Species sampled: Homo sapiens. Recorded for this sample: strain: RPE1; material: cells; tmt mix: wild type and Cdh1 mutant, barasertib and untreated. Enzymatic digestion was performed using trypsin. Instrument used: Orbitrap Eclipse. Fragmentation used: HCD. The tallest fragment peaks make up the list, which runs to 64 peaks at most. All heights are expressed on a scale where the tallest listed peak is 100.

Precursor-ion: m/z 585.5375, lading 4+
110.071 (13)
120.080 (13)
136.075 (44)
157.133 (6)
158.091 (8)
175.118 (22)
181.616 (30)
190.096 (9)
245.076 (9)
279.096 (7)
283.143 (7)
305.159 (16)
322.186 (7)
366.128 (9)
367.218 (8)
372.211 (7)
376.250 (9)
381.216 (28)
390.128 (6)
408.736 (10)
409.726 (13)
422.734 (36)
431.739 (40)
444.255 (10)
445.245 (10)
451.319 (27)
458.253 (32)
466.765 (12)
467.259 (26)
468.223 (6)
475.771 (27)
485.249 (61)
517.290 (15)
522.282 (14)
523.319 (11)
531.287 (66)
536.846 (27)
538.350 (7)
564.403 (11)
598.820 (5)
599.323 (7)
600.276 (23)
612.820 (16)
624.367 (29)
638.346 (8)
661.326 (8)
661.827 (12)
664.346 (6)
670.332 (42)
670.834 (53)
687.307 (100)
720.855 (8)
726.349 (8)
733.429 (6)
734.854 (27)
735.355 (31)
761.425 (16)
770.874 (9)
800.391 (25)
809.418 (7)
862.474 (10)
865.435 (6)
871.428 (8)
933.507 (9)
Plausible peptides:
1) (+304.21)-AFTHTAQYDEAISDYFR (high, 99%)
Mods: a TMTpro tag on the N-terminus | Elemental formula: C100[13C]7H152N24[15N]2O33 | Intensity explained: 75% | Bonds covered: 16 of 16 | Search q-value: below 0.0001 | Measured neutral mass: 2338.121 Da | Stretches of unproven order: none
Peaks accounted for: immonium H = 110.07, immonium F = 120.08, immonium Y = 136.08, y1-17 = 158.09, y1 = 175.12, int. DE = 245.08, int. YD = 279.10, y2-17 = 305.16, y2 = 322.19, int. SDY = 366.13, b4-18^2 = 372.21, b1 = 376.25, b4^2 = 381.22, b5-18^2 = 422.73, b5^2 = 431.74, b6-18^2 = 458.25, b6^2 = 467.26, y3-17 = 468.22, y3 = 485.25, b7-18^2 = 522.28, b2 = 523.32, b7^2 = 531.29, y4 = 600.28, b8^2 = 612.82, b3 = 624.37, b9-18^2 = 661.33, b9-18^2+i = 661.83, b9^2 = 670.33, b9^2+i = 670.83, y5 = 687.31, a4 = 733.43, b10^2 = 734.85, b10^2+i = 735.36, b4 = 761.43, y6 = 800.39, b5 = 862.47, y7 = 871.43, b6 = 933.51